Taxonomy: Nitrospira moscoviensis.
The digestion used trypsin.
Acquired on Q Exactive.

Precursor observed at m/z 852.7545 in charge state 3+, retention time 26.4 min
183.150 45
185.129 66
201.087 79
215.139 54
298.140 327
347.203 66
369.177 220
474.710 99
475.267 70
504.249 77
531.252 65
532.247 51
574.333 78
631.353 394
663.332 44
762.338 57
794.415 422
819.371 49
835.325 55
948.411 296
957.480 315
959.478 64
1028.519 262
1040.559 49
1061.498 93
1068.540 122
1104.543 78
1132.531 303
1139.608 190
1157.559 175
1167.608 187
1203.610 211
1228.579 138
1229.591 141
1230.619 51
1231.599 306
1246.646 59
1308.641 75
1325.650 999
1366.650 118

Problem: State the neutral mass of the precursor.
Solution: That works out to 2555.242 Da: (m/z − 1.00728) × 3.

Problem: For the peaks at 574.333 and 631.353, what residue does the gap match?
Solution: Measured gap 57.020 versus residue mass 57.021: a match to glycine (G).

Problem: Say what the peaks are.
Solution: y3+ at 347.203, y4+ at 475.267, y5+ at 574.333, y6+ at 631.353, y7+ at 794.415, y8+ at 957.480, y9+ at 1028.519, y10+ at 1157.559, y12+ at 1325.650, y12++ at 663.332, b6+ at 762.338, b7+ at 819.371, b8+ at 948.411, b8++ at 474.710, b9+ at 1061.498, b9++ at 531.252, b10+ at 1132.531, b11+ at 1231.599, b10-CH4SO+ at 1068.540, b11-CH4SO+ at 1167.608, a2+ at 215.139, a10+ at 1104.543, a11+ at 1203.610, LA internal at 185.129, AE internal at 201.087, PAE internal at 298.140, PAEA internal at 369.177

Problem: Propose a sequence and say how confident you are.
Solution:
1. IERDTM(ox)GELAVPAEAYYGVQTAR: confident, 99%

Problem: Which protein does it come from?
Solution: Fumarate hydratase class II (fumC, A0A0K2GC26), residues 21 to 43.

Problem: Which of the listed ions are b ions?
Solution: b6, b7, b8, b9, b10 and b11.

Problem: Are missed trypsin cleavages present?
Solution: 1 in total, after R3.